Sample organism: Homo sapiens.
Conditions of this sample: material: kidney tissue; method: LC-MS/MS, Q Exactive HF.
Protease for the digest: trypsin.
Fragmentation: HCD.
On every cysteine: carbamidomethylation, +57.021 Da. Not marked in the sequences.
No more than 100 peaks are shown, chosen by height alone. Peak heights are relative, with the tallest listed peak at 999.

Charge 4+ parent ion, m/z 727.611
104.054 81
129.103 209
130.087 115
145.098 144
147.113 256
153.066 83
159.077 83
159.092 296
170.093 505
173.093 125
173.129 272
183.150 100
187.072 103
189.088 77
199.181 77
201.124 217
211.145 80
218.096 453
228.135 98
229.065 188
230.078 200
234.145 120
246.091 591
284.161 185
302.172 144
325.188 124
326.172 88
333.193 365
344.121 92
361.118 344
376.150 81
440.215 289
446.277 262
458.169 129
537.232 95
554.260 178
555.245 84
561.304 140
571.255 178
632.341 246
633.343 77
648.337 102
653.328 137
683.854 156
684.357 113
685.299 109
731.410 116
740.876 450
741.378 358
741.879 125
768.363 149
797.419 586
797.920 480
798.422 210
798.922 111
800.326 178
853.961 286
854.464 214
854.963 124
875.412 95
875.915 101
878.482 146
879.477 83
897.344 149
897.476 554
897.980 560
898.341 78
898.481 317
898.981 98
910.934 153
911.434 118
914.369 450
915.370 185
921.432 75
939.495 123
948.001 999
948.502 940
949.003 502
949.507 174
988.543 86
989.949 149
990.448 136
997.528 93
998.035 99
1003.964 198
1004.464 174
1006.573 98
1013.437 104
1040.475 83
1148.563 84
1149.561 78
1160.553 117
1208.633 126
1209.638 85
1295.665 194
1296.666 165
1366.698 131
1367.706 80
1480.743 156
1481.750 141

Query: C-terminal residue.
Lysine (K)

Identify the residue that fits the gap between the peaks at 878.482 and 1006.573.
Peak-to-peak difference 128.091; matches lysine (K), residue mass 128.095.

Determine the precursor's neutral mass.
The calculation (m/z − 1.00728) × 4 returns 2906.415 Da.

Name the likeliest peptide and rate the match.
NMDPLNDNVTSLLNASSDKFVADLWK [high]

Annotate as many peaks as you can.
104.054 -> immonium M, 129.103 -> y1-H2O, 130.087 -> y1-NH3, 147.113 -> y1, 159.077 -> internal AS, 159.092 -> immonium W, 173.129 -> internal VT-CO, 183.150 -> internal PL-CO, 187.072 -> internal AD, 189.088 -> internal TS, 201.124 -> internal VT, 211.145 -> internal PL, 218.096 -> a2, 228.135 -> internal LN, 229.065 -> b2-NH3, 230.078 -> internal ND, 246.091 -> b2, 284.161 -> internal TSL-H2O, 302.172 -> internal TSL, 325.188 -> internal PLN, 326.172 -> internal DPL, 333.193 -> y2, 344.121 -> internal NDN, 361.118 -> b3, 440.215 -> internal DPLN, 446.277 -> y3, 458.169 -> b4, 554.260 -> internal PLNDN, 561.304 -> y4, 571.255 -> b5, 632.341 -> y5, 633.343 -> y5 13C, 648.337 -> y11^2, 653.328 -> internal PLNDNV, 683.854 -> y12^2, 684.357 -> y12^2 13C, 685.299 -> b6, 731.410 -> y6, 740.876 -> y13^2, 741.378 -> y13^2 13C, 741.879 -> y13^2 13C2, 797.419 -> y14^2, 797.920 -> y14^2 13C, 798.422 -> y14^2 13C2, 798.922 -> y14^2 13C3, 800.326 -> b7, 853.961 -> y15^2, 854.464 -> y15^2 13C, 854.963 -> y15^2 13C2, 878.482 -> y7, 897.344 -> b8-NH3, 897.476 -> y16^2, 897.980 -> y16^2 13C, 898.341 -> b8-NH3 13C, 898.481 -> y16^2 13C2, 898.981 -> y16^2 13C3, 914.369 -> b8, 915.370 -> b8 13C, 939.495 -> y17-NH3^2, 948.001 -> y17^2, 948.502 -> y17^2 13C, 949.003 -> y17^2 13C2, 949.507 -> y17^2 13C3, 997.528 -> y18^2, 998.035 -> y18^2 13C, 1006.573 -> y8, 1013.437 -> b9, 1208.633 -> y10, 1209.638 -> y10 13C, 1295.665 -> y11, 1296.666 -> y11 13C, 1366.698 -> y12, 1367.706 -> y12 13C, 1480.743 -> y13, 1481.750 -> y13 13C

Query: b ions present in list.
b2, b3, b4, b5, b6, b7, b8 and b9.